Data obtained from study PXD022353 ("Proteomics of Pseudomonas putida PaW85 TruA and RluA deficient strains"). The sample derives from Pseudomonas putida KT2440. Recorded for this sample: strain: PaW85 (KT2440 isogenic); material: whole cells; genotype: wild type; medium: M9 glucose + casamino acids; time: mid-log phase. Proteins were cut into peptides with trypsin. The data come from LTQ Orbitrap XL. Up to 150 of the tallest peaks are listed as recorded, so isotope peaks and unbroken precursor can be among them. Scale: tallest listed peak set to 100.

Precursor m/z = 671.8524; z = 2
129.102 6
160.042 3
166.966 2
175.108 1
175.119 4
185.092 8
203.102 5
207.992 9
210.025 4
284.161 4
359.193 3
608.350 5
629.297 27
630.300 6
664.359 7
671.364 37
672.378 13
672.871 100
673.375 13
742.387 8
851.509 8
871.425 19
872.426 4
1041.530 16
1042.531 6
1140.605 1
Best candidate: TTVGIEIPNENR
Certainty: 0.99
Modifications: none
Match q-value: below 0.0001
Residues the ladder does not order: P8-N11
Annotated peaks: y1 (175.119); y5 (629.297); y6 (742.387); y7 (871.425); y9 (1041.530); y10 (1140.605); b2 (203.102); b4 (359.193); b2-H2O (185.092); b3-H2O (284.161); a2 (175.108); y5 isotope (630.300); y7 isotope (872.426); y9 isotope (1042.531)